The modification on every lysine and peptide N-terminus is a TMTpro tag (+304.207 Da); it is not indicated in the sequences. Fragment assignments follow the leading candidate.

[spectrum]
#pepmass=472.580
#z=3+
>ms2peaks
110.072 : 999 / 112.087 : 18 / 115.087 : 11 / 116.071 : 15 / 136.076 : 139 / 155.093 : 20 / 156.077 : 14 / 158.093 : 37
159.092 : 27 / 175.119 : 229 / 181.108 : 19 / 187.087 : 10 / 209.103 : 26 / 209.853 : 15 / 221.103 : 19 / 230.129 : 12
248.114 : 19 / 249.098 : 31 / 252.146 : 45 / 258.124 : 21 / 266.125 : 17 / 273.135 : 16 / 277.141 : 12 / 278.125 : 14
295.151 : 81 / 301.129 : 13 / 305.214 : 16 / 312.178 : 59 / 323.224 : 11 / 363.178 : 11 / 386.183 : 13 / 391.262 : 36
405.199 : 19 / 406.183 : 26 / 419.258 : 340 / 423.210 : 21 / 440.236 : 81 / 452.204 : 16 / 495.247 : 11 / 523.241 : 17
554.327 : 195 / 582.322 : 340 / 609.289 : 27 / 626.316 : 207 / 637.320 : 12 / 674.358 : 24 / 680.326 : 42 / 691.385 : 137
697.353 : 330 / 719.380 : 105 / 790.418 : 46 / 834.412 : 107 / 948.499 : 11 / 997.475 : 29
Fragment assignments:
110.072,imm H
582.322,b2
419.258,b1
697.353,y5
175.119,y1
626.316,y4
554.327,a2
136.076,imm Y
691.385,a3
834.412,y6
719.380,b3
295.151,y2-NH3
440.236,y3
312.178,y2
790.418,b4
680.326,y5-NH3
158.093,y1-NH3
391.262,a1
997.475,y7
609.289,y4-NH3
159.092,imm W
209.103,int HA
423.210,y3-NH3
258.124,int AW
181.108,int HA-CO
112.087,imm R-NH3
266.125,int QH
523.241,int HAWQ
305.214,intact tag
452.204,int WQH
273.135,int YH-CO
301.129,int YH
386.183,int AWQ
230.129,int AW-CO
What it could be:
1. NYHAWQHR (99%)
Elemental formula: C58[13C]7H91N19[15N]2O15
Share of listed intensity explained: 92%
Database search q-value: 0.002
Protein: Protein farnesyltransferase/geranylgeranyltransferase type-1 subunit alpha (FNTA, P49354)
Position in protein: 199-206
Taxon: Homo sapiens
Measured neutral mass: 1414.718 Da
Residues the ladder does not order: none

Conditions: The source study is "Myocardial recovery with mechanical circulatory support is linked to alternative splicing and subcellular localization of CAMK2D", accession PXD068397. Origin (species): Homo sapiens. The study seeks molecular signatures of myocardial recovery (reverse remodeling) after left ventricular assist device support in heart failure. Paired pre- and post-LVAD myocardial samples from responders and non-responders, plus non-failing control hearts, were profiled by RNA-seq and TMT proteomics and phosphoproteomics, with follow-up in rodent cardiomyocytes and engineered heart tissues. Proteolytic enzyme: trypsin. Mass spectrometer: Q Exactive HF-X. These are deconvoluted peaks, so an ion of higher charge, the precursor included, can appear at its 1+ m/z.